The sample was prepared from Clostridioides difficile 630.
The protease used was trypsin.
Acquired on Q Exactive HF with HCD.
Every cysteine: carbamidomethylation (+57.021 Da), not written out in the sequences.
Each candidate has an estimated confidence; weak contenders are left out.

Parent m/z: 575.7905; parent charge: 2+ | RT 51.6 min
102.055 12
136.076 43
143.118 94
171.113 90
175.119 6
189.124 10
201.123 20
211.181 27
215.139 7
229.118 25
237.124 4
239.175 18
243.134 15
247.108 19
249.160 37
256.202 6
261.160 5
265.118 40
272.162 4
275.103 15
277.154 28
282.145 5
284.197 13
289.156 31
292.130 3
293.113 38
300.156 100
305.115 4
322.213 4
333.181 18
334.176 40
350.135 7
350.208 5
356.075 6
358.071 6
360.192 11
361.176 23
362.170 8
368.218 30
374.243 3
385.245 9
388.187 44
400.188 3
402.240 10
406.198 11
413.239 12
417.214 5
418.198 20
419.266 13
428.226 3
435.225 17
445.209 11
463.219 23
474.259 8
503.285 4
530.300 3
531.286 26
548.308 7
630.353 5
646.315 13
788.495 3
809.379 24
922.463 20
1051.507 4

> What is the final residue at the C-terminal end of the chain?
Arginine, written R.

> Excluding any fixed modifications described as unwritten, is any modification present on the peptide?
No modification to report.

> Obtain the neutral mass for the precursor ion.
1149.566 Da, i.e. (m/z − 1.00728) × 2.

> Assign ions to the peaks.
y1 +R 175.119 | y4 +LEN 531.286 | y5 +D 646.315 | y6 +Y 809.379 | y7 +I 922.463 | y8 +E 1051.507 | b2 +VE 229.118 | a2 201.123 | immonium E 102.055 | immonium Y 136.076

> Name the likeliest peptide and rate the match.
- VEIYDLENR, probability 99%

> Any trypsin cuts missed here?
No.